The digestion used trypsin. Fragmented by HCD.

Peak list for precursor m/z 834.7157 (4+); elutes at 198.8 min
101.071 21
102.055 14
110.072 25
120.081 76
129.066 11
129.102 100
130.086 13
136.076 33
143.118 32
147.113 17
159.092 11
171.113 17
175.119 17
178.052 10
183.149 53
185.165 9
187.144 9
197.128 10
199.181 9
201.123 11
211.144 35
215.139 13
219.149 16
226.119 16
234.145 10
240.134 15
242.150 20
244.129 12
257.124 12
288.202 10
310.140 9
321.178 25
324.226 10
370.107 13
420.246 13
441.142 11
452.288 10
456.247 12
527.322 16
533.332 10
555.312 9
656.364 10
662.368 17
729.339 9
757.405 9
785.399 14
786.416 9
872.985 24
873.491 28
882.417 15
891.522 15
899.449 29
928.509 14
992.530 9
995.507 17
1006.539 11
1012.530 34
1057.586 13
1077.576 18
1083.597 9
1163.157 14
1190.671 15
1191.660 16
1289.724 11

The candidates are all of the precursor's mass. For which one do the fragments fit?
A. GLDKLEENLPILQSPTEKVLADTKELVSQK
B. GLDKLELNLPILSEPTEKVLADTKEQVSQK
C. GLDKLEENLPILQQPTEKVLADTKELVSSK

(C)
The counts of b and y ions that match are 8 for A, 5 for B and 19 for C.

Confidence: very strong, 99%
Fragment ions: {"y1-H2O": 129.10, "b9": 1012.53, "a2": 143.12, "b8": 899.45, "y8-H2O": 873.49, "y3": 321.18, "y16 2+": 872.99, "imm. Q": 101.07, "y10": 1077.58, "b9-NH3": 995.51, "y6": 662.37, "y1": 147.11, "b2": 171.11, "b5": 527.32, "b8-NH3": 882.42, "y8": 891.52, "y11": 1190.67, "imm. E": 102.06, "b7": 785.40, "y17-NH3 2+": 928.51, "y19 2+": 1057.59, "y4": 420.25, "y1-NH3": 130.09, "int. PTEK": 456.25, "y12": 1289.72, "y9": 1006.54, "b6": 656.36, "y2": 234.15, "int. LPI": 324.23, "y5": 533.33, "int. PILQ": 452.29, "int. PTEKV": 555.31, "a7": 757.41, "y18-NH3 2+": 992.53}